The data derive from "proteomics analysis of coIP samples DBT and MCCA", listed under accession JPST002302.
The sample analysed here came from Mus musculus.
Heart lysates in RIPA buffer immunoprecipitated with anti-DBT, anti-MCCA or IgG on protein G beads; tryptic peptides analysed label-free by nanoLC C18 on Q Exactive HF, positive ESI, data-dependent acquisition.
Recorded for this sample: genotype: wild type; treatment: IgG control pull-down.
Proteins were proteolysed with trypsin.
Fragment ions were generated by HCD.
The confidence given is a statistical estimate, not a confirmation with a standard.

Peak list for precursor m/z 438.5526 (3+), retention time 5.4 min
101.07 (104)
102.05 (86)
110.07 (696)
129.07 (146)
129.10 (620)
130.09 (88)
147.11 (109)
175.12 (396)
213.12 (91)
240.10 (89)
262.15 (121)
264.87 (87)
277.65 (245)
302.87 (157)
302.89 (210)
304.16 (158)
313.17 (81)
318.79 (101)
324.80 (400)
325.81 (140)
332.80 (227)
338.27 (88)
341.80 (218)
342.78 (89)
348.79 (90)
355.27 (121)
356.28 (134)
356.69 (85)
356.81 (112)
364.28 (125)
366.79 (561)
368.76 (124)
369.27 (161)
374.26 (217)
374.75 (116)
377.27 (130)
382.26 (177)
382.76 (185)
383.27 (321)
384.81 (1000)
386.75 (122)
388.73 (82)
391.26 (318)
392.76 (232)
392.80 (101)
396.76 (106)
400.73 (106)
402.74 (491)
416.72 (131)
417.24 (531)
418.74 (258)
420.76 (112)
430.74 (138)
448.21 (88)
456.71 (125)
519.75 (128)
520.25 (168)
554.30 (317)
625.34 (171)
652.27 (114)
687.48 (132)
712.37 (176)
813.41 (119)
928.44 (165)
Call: KEQDTSAHLER
Probability correct: 99%
Formula: C53H88N18O21
Explained intensity: 27%
Backbone bonds with an ion: 8 of 10
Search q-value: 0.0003
Stretches of unproven order: K1-Q3
Assignments: 101.07: imm. Q; 102.05: imm. E; 110.07: imm. H; 175.12: y1; 277.65: y4²⁺; 304.16: y2; 313.17: y5²⁺; 356.69: y6²⁺; 417.24: y3; 519.75: y9-H2O²⁺; 554.30: y4; 625.34: y5; 712.37: y6; 813.41: y7; 928.44: y8